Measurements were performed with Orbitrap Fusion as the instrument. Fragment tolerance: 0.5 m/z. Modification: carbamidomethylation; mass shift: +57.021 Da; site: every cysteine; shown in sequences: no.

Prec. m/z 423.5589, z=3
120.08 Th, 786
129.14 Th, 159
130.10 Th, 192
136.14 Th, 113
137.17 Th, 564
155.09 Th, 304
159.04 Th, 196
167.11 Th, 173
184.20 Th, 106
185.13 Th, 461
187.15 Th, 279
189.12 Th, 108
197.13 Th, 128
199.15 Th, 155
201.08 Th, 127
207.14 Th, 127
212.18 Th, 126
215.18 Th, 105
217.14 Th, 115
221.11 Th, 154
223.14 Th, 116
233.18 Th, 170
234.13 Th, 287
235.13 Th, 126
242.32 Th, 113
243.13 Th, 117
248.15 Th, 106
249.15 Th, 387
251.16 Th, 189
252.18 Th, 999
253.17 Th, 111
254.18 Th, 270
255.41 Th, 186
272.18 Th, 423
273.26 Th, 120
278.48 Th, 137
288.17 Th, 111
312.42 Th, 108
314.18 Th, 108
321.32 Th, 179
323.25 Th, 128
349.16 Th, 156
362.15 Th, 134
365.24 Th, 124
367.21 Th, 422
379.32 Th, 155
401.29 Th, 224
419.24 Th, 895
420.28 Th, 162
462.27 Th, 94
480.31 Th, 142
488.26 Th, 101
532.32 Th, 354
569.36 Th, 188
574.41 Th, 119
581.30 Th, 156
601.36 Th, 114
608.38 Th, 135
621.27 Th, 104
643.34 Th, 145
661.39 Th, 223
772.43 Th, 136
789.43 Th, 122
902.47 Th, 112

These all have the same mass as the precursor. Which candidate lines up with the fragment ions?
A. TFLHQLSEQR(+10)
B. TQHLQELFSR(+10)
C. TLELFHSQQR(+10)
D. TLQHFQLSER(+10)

TQHLQELFSR(+10), listed as B. Number of matched b and y ions: 5 for A, 12 for B, 3 for C and 8 for D.

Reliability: confident
Ions assigned: 120.08 imm(F), 167.11 y1-18, 184.20 b3(2+), 185.13 y1, 254.18 y2-18, 272.18 y2, 349.16 b3-18, 367.21 b3, 419.24 y3, 420.28 y3+i, 462.27 b4-18, 480.31 b4, 532.32 y4, 608.38 b5, 661.39 y5, 772.43 y6-17, 789.43 y6, 902.47 y7